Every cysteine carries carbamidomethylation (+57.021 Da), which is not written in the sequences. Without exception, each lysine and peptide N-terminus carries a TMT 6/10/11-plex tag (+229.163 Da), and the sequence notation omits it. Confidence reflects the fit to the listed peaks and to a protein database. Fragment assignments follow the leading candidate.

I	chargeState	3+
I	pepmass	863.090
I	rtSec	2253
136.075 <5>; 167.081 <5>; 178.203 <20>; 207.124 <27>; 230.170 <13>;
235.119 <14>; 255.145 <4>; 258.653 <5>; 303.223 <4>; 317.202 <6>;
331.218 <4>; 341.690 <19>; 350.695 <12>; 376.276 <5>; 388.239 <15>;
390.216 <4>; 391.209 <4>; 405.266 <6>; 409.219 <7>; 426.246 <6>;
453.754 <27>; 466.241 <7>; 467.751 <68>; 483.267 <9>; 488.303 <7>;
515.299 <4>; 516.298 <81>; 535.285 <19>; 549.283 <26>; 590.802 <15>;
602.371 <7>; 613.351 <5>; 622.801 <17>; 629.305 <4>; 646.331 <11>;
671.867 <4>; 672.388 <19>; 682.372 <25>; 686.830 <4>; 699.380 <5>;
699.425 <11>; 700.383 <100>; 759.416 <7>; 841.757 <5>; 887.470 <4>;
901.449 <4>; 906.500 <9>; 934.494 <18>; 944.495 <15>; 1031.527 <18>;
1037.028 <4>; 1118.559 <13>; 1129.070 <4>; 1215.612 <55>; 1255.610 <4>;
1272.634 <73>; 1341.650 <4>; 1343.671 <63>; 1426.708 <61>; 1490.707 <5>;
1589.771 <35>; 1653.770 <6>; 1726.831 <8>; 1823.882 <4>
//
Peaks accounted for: y4 at 426.25, y5 +G at 483.27, y6 +Y at 646.33, y7 +I at 759.42, y8 +Q at 887.47, y9 +G at 944.50, y10 +S at 1031.53, y11 +S at 1118.56, y12 +P at 1215.61, y13 +G at 1272.63, y14 +A at 1343.67, y15 +M(ox) at 1490.71, y16 +Y at 1653.77, b1 +S at 317.20, b2 +A at 388.24, b3 +Q at 516.30, b4 +P at 613.35, b5 +S at 700.38, b7 +PH at 934.49, b7++ at 467.75, b8++ +Y at 549.28, b9++ +M(ox) at 622.80, b11++ +AG at 686.83, y2-NH3 at 255.15, y4-NH3 at 409.22, y5-NH3 at 466.24, y6-NH3 at 629.31, y13-NH3 at 1255.61, y15-CH4SO at 1426.71, y16-CH4SO at 1589.77, y17-CH4SO at 1726.83, y18-CH4SO at 1823.88, b5-H2O at 682.37, a3 at 488.30, a5 at 672.39, a7 at 906.50, p-CH4SO+++ at 841.76, internal PH-CO at 207.12, internal PH at 235.12, imm Y at 136.08, intact tag at 230.17
Proposed peptide: SAQPSPHYM(ox)AGPSSGQIYGPGPR
Estimated probability: 99%
Elemental formula: C110[13C]4H172N31[15N]O35S
Monoisotopic mass: 2586.2488 Da
Intensity explained: 82%
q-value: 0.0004
From protein: Lipoma-preferred partner homolog (Lpp, Q8BFW7)

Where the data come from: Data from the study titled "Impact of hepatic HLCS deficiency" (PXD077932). Source organism: Mus musculus. Recorded for this sample: run type: fraction series; material: liver; genotype: Hlcs floxed; time: 24 h fasted; tmt mix: eGFP-injected control and iCre-injected Hlcs liver knockout; fraction: 19. The protease used was trypsin. Instrument and fragmentation method: Orbitrap Fusion Lumos, HCD.